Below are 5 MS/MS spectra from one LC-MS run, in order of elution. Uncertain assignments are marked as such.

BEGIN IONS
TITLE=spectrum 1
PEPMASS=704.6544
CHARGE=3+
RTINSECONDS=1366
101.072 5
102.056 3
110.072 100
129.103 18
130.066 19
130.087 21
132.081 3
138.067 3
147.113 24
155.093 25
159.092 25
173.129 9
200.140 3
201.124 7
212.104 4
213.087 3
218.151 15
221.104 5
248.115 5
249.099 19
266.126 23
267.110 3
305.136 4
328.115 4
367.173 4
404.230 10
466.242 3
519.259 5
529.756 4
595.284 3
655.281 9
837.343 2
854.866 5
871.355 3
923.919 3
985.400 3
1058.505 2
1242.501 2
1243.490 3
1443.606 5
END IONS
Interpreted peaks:
y1 +K 147.113
y2 +A 218.151
y3 +W 404.230
y4 +D 519.259
y9 1058.505
y9²⁺ 529.756
y16²⁺ 923.919
b2 +HQ 266.126
b3 +T 367.173
b4 +V 466.242
b5 +E 595.284
b15²⁺ 854.866
y1-H2O 129.103
y1-NH3 130.087
y2-H2O 200.140
y2-NH3 201.124
b2-H2O 248.115
b2-NH3 249.099
internal-NP 212.104
internal-PD 213.087
internal-PDD 328.115
Imm-Q 101.072
Imm-E 102.056
Imm-H 110.072
Imm-W 159.092
Sequence: HQTVEQN[Deamidated]TDGRNPDDWAK (about even, 60%) or HQTVEQ[Deamidated]NTDGRNPDDWAK (less likely, 30%)
These differ only in where the modification sits.
Species: Equus caballus

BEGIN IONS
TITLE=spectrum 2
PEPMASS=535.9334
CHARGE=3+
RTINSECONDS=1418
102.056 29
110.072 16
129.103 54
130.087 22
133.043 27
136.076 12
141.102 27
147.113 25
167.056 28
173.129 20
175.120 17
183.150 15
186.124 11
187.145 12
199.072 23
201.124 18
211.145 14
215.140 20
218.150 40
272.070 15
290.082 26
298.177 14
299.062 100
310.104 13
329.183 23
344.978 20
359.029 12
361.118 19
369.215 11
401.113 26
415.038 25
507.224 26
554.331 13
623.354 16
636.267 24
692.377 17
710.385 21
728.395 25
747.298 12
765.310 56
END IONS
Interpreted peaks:
y1 +K 147.113
y2 +A 218.150
y4 +C[Carbamidomethyl]E 507.224
y5 +E 636.267
y6 +E 765.310
b1 +[Carbamidomethyl]-K 186.124
b5 554.331
b7 +SS 728.395
y1-H2O 129.103
y1-NH3 130.087
y2-NH3 201.124
y3-H2O 329.183
y6-H2O 747.298
b6-H2O 623.354
b7-H2O 710.385
internal-PLS 298.177
internal-C[Carbamidomethyl]EA 361.118
internal-PLSA 369.215
Imm-E 102.056
Imm-C(cam) 133.043
Sequence: [Carbamidomethyl]-KPLSASSIEEC[Carbamidomethyl]EAK (more likely than not, 75%) or K[Carbamidomethyl]PLSASSIEEC[Carbamidomethyl]EAK (less likely, 10%)
These differ only in where the modification sits.
Species: Equus caballus

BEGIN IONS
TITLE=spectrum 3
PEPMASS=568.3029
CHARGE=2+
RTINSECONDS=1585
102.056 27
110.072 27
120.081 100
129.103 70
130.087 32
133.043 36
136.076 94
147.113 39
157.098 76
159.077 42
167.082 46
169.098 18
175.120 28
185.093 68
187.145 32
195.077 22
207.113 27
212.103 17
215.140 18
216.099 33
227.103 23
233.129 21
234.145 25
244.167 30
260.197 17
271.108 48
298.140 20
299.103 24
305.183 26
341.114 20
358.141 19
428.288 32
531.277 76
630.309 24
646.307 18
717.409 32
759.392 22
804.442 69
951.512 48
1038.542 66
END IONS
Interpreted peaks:
y1 +K 147.113
y2 +P 244.167
y6 717.409
y7 +S 804.442
y8 +F 951.512
y9 +S 1038.542
b2 +PS 185.093
y1-H2O 129.103
y1-NH3 130.087
b2-H2O 167.082
a2 157.098
Imm-F 120.081
Sequence: PSFSSVMRPK (almost certain, 99%)
Share of listed intensity explained: 45%
Species: Equus caballus
Order not fixed by the main ion series: S5-R8

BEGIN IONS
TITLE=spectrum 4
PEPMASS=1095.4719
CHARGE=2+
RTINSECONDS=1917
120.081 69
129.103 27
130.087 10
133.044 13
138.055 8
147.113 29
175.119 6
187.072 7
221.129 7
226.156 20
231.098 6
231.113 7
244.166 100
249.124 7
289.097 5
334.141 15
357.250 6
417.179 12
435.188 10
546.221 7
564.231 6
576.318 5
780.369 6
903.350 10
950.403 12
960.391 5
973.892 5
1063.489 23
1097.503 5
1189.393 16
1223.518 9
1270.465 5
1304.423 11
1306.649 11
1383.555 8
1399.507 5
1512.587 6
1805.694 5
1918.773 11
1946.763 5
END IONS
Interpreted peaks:
y1 +K 147.113
y2 +P 244.166
y3 +I 357.250
y12 1306.649
b2 +AD 187.072
b3 +F 334.141
b4 +T 435.188
b5 +E 564.231
b10 1189.393
b11 +D 1304.423
b17 1946.763
b17²⁺ 973.892
y1-H2O 129.103
y1-NH3 130.087
y2-H2O 226.156
b4-H2O 417.179
b5-H2O 546.221
a17 1918.773
internal-FT-CO 221.129
internal-TE 231.098
internal-FT-H2O 231.113
internal-FT 249.124
internal-AGC[Carbamidomethyl] 289.097
Imm-F 120.081
Imm-C(cam) 133.044
Sequence: ADFTEC[Carbamidomethyl]C[Carbamidomethyl]PADDKAGC[Carbamidomethyl]LIPK plus a sodium ion in place of a proton (+21.982 Da), site not determined (highly likely, 90%)
Species: Equus caballus

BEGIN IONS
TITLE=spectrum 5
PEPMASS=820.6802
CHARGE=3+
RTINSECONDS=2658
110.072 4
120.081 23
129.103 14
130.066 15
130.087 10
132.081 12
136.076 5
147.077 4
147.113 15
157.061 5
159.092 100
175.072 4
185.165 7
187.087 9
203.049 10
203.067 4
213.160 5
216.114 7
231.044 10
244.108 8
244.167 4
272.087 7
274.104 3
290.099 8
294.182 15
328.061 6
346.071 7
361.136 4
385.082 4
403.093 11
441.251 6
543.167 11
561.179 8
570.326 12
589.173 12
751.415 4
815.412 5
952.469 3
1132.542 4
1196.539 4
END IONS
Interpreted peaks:
y1 +K 147.113
y2 +F 294.182
y3 +F 441.251
y7 815.412
y8 +H 952.469
y10 +DE 1196.539
b2 +C[Pyro-carbamidomethyl]S 231.044
b3 +D 346.071
b4 +G 403.093
b5 +W 589.173
y1-H2O 129.103
y1-NH3 130.087
y7-CH4SO 751.415
y10-CH4SO 1132.542
b3-H2O 328.061
b4-H2O 385.082
a2 203.049
a5 561.179
internal-SS-CO 147.077
internal-SS-H2O 157.061
internal-SS 175.072
internal-SD 203.067
internal-GW-CO 216.114
internal-GW 244.108
internal-SSD-H2O 272.087
internal-SDA 274.104
internal-SSD 290.099
internal-SSDA 361.136
Imm-H 110.072
Imm-F 120.081
Imm-W 159.092
Sequence: C[Pyro-carbamidomethyl]SDGWSSDATTLDEHGAM[Oxidation]VFFK (about even, 40%)

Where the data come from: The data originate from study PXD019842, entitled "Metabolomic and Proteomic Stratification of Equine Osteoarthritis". The biological source of the sample is Equus caballus. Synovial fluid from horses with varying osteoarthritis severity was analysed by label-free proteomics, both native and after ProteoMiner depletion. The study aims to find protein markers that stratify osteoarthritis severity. Sample conditions: material: synovial fluid; extract: native (no depletion). The proteins had been digested by trypsin. MS/MS acquired on Q Exactive.